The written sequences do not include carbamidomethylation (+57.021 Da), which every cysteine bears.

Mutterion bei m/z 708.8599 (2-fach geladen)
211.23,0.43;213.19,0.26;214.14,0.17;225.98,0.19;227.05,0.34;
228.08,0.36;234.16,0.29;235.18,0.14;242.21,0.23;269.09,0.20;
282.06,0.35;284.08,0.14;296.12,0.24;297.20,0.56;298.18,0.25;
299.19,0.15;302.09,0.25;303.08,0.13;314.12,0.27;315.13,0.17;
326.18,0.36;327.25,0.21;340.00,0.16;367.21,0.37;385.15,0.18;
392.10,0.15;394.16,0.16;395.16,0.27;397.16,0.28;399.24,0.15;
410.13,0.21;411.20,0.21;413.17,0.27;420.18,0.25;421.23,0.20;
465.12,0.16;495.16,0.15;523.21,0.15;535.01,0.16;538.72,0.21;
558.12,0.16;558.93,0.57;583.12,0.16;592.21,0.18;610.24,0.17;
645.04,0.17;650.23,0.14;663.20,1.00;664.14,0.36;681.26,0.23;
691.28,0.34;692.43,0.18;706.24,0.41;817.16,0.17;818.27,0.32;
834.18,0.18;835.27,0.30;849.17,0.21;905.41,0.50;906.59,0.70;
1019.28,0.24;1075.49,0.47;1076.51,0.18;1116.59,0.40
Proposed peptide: SVDPLAQGGTAWSK
Probability correct: 80%
Neutral mass: 1415.705 Da
Labelled peaks:
234.16  y2+
284.08  b3-H2O+
302.09  b3+
399.24  b4+
420.18  y3+
583.12  b6+
592.21  y5+
706.24  y7+
834.18  y8+
905.41  y9+

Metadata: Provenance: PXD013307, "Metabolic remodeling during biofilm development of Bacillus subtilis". The sample is from Bacillus subtilis subsp. subtilis NCIB 3610 = ATCC 6051 = DSM 10. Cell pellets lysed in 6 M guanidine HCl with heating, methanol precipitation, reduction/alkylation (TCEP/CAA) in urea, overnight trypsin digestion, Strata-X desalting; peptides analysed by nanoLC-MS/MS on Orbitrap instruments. The sample: strain: NCIB 3610; material: pellicle biofilm cells; time: 28 h. Digestion protease: trypsin. The spectra were recorded with HCD fragmentation. Fragment masses are of low resolution, good to about 0.5 m/z.